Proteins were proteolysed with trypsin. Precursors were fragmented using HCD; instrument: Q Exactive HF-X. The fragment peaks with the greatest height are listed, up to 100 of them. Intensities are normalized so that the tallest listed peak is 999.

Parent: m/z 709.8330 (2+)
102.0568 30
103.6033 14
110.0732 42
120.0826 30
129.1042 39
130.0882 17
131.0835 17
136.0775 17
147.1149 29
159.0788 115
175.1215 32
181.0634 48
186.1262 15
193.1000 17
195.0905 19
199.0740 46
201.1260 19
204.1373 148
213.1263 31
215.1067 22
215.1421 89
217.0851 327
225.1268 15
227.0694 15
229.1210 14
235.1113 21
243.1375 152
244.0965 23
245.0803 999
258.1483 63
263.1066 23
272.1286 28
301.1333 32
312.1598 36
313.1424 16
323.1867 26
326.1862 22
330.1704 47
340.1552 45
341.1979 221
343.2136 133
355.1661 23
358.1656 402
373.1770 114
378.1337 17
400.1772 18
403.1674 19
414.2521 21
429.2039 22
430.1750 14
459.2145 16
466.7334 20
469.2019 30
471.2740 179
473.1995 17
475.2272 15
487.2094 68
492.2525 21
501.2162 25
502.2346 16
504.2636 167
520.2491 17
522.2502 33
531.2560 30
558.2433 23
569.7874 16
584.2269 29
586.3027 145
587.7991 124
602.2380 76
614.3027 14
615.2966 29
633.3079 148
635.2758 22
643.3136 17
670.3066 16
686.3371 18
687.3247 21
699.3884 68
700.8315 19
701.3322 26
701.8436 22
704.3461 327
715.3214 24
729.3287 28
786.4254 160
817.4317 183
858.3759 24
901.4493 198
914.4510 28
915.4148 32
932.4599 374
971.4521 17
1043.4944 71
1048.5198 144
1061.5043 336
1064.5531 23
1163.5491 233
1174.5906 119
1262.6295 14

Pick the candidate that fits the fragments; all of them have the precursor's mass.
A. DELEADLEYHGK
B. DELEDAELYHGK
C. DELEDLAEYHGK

Selected: C, DELEDLAEYHGK. The counts of b and y ions that match are 15 for A, 15 for B and 18 for C.

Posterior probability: 0.99
Fragment assignments:
b2 245.0803
b3 358.1656
y8 932.4599
y9 1061.5043
a2 217.0851
y6 704.3461
y3 341.1979
y7 817.4317
y4 504.2636
int(EL) 243.1375
y2 204.1373
y5 633.3079
y10^2 587.7991
y10 1174.5906
int(EL-CO) 215.1421
b5 602.2380
y9-H2O 1043.4944
b4 487.2094
a3 330.1704
b3-H2O 340.1552
Imm-H 110.0732
y1-H2O 129.1042
y9-H2O^2 522.2502
b8 915.4148
int(YH) 301.1333
Imm-E 102.0568
y9^2 531.2560
b4-H2O 469.2019
y1 147.1149
y5-H2O 615.2966
b5-H2O 584.2269
y8-H2O 914.4510
y3-H2O 323.1867
precursor-H2O^2 13C 701.3322
int(AEYH) 501.2162
b6 715.3214
int(EDLA) 429.2039
y6-NH3 687.3247
y8^2 466.7334
int(DL-CO) 201.1260
precursor-H2O^2 700.8315
int(HG) 195.0905
y6-H2O 686.3371
Imm-Y 136.0775
y11-H2O^2 643.3136
y1-NH3 130.0882
a4 459.2145
y2-H2O 186.1262
b2-H2O 227.0694
int(EL-H2O) 225.1268
int(EYH) 430.1750
int(DL) 229.1210